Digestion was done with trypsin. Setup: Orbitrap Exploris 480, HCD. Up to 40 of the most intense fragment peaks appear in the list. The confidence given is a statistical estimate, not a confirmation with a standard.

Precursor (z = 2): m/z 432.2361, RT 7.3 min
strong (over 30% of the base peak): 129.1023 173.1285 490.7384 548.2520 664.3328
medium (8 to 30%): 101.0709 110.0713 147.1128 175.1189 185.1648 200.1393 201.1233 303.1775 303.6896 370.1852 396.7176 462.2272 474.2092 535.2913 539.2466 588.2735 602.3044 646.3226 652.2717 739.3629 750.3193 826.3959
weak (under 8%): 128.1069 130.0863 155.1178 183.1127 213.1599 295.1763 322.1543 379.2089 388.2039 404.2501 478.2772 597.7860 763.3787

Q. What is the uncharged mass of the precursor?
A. Neutral mass = 2 × (m/z − 1.00728) = 862.458 Da.

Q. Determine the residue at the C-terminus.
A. Lysine (K)

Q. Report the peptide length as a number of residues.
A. 8 amino acid residues.

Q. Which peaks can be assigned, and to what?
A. 147.1128 -> y1; 404.2501 -> y4; 535.2913 -> y5; 664.3328 -> y6; 396.7176 -> y7++; 200.1393 -> b2; 129.1023 -> y1-H2O; 130.0863 -> y1-NH3; 646.3226 -> y6-H2O; 388.2039 -> y7-NH3++; 183.1127 -> b2-NH3

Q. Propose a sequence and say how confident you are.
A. AKEMSGLK (prob. 0.99)